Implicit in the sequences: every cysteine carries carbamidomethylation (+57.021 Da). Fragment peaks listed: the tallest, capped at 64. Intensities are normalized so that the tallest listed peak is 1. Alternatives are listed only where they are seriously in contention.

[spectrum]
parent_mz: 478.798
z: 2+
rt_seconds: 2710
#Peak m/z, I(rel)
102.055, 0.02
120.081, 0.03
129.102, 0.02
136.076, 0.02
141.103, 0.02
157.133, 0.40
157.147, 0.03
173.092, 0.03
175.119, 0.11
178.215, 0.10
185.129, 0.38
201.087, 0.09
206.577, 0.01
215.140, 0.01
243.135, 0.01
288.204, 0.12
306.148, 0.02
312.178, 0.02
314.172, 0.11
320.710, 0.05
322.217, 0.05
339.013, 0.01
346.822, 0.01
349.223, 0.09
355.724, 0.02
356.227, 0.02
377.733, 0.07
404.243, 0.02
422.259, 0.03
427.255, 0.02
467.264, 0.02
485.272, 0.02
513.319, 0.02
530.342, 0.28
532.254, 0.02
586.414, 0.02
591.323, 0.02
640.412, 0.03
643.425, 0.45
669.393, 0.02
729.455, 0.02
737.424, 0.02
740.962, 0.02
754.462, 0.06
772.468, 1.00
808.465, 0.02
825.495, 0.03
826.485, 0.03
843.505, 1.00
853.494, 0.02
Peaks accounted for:
  175.119 y1
  288.204 y2
  530.342 y3
  643.425 y4
  322.217 y4++
  772.468 y5
  843.505 y6
  422.259 y6++
  185.129 b2
  314.172 b3
  427.255 b4
  669.393 b5
  513.319 y3-NH3
  754.462 y5-H2O
  377.733 y5-H2O++
  825.495 y6-H2O
  826.485 y6-NH3
  157.133 a2
  173.092 internal AE-CO
  201.087 internal AE
  215.140 internal EL-CO
  243.135 internal EL
  356.227 internal LK[GG]
  467.264 internal ELK[GG]-H2O
  485.272 internal ELK[GG]
  102.055 immonium E
Assignment: IAELK[GG]LR
ID confidence: 99%
Molecular formula: C42H77N13O12
Theoretical neutral mass: 955.5815 Da
Matched intensity: 87%
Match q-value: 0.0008
Species: Homo sapiens
Residues the ladder does not order: none

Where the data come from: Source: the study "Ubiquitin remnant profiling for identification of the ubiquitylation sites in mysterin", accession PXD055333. The sample comes from Homo sapiens. Recorded for this sample: strain: HEK293T; material: cells; genotype: mysterin RING finger and RZ finger mutant (H4014N/H4509A) overexpression; extract: K-ε-GG ubiquitin remnant peptide enrichment. The proteins were cleaved with trypsin. Precursors were fragmented using HCD; instrument: Orbitrap Fusion Lumos.